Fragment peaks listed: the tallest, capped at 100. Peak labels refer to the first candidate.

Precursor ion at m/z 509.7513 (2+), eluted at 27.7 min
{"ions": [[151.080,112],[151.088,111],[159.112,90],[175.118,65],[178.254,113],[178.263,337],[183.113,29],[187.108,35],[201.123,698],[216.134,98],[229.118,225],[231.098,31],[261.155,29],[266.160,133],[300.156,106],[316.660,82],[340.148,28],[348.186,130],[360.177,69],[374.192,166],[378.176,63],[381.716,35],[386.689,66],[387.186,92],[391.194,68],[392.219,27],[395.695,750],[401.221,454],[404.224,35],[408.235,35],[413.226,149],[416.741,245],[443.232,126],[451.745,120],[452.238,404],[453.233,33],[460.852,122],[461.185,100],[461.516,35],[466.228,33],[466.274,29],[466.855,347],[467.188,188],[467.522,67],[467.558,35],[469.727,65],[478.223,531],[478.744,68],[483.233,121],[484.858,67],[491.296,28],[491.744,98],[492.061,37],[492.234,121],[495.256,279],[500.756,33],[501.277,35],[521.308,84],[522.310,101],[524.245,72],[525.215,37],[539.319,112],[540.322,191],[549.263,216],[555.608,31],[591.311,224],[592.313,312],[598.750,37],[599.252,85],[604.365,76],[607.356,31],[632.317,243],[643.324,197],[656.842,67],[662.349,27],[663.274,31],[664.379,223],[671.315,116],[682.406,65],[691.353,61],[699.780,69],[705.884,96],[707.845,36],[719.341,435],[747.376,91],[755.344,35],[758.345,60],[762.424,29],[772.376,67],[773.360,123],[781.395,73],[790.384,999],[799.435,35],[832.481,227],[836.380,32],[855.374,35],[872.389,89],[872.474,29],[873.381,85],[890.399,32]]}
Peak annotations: 261.155 = y2 +NK; 348.186 = y3 +S; 495.256 = y4 +F; 632.317 = y5 +H; 316.660 = y5(2+); 719.341 = y6 +S; 360.177 = y6(2+); 790.384 = y7 +A; 395.695 = y7(2+); 452.238 = y8(2+) +I; 229.118 = b2 +DI; 300.156 = b3 +A; 387.186 = b4 +S; 524.245 = b5 +H; 671.315 = b6 +F; 758.345 = b7 +S; 872.389 = b8 +N; 478.223 = y4-NH3; 772.376 = y7-H2O; 773.360 = y7-NH3; 386.689 = y7-H2O(2+); 443.232 = y8-H2O(2+); 201.123 = a2; 643.324 = a6
Proposed sequence: DIASHFSNK
Probability correct: 99%
Formula: C44H67N13O15
Cleavages seen: 8 of 8
From protein: Activity-dependent neuroprotector homeobox protein (ADNP, Q9H2P0)
Residues: 799-807
Species: Homo sapiens
Neutral mass: 1017.488 Da
Residues the ladder does not order: none

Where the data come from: This one is from Homo sapiens. Immunopeptidomics atlas of medulloblastoma: HLA class I and class II peptides were immunoprecipitated from tumors of patients and sequenced by LC-MS/MS to find tumor-associated antigens, compared against a benign immunopeptidome database and integrated with transcriptomic and epigenetic data. Each tumor gives HLA class I and, for some, class II eluates, often with repeated injections. Conditions of this sample: material: brain tumor tissue; clinical group: medulloblastoma; extract: HLA class I immunoprecipitation (W6/32). No protease was added before measurement. Measured on Orbitrap Fusion Lumos (CID).